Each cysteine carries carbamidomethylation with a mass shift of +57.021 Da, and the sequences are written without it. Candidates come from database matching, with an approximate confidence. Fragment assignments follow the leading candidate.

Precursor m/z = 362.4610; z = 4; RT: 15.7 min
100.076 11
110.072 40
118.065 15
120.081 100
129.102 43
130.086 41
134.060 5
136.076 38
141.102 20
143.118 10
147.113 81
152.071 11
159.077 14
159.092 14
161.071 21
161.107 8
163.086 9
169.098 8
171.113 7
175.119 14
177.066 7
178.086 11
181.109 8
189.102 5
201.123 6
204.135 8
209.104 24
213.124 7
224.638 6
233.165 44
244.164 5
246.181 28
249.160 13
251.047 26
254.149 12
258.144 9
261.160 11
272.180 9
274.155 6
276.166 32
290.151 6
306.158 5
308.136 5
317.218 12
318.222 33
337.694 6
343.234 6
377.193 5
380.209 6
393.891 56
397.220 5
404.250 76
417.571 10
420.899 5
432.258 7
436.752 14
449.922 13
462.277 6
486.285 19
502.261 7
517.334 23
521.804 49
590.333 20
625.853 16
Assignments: 175.119 -> y1 +R, 276.166 -> y2 +T, 502.261 -> y4 +PE, 380.209 -> y6²⁺ +TR, 436.752 -> y7²⁺ +I, 486.285 -> y8²⁺ +V, 590.333 -> y10²⁺ +HA, 393.891 -> y10³⁺, 625.853 -> y11²⁺ +A, 417.571 -> y11³⁺, 449.922 -> y12³⁺ +P, 337.694 -> y12⁴⁺, 306.158 -> int(PAH), 377.193 -> int(PAHA), 110.072 -> H immonium
Ranked matches:
1) VPAHAVITRPETR - very high, 99%
Calculated mass: 1445.8103 Da
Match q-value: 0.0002
Measured neutral mass: 1445.815 Da

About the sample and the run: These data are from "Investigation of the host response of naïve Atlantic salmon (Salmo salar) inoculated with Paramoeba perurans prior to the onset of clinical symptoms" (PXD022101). The sample derives from Salmo salar. Sample details: material: blood serum. Digest: trypsin. Instrument: Q Exactive (fragmentation by HCD).